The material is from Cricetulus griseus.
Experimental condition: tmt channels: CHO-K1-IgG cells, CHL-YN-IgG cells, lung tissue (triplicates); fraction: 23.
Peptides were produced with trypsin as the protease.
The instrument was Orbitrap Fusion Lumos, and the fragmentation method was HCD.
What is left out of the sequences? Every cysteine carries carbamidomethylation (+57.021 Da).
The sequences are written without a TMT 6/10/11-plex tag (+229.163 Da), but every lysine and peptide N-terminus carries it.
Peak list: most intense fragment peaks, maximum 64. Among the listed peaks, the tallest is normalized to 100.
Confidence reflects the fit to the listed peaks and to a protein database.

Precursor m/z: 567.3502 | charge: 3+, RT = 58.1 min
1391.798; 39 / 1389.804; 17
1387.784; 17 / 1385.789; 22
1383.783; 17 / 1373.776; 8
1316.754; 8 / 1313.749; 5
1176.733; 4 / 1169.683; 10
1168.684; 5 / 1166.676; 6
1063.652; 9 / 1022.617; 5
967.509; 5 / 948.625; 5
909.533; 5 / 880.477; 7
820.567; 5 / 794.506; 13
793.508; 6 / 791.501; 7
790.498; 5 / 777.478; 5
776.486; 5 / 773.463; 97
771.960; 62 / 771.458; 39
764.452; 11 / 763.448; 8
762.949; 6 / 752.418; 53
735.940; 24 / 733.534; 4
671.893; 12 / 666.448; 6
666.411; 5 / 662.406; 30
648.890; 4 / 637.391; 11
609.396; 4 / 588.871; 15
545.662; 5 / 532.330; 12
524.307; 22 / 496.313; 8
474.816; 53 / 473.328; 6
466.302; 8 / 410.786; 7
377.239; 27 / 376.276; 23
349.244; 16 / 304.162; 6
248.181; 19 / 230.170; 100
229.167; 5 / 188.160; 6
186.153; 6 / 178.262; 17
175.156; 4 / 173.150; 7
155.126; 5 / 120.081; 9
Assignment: FFLDQSKK, probability 0.99
Calculated mass: 1699.0277 Da
Precursor error: +0.6 ppm
Share of listed intensity explained: 44%
Bond coverage: 7 of 7
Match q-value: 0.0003
Peak annotations: 120.081 -> imm F | 230.170 -> whole tag | 349.244 -> a(1) | 376.276 -> y(1) | 377.239 -> b(1) | 410.786 -> y(3)++ | 466.302 -> y(4)-NH3++ | 474.816 -> y(4)++ | 496.313 -> a(2) | 524.307 -> b(2) | 532.330 -> y(5)++ | 588.871 -> y(6)++ | 609.396 -> a(3) | 637.391 -> b(3) | 662.406 -> y(7)++ | 733.534 -> y(2) | 752.418 -> b(4) | 820.567 -> y(3) | 880.477 -> b(5) | 948.625 -> y(4) | 967.509 -> b(6) | 1063.652 -> y(5) | 1176.733 -> y(6)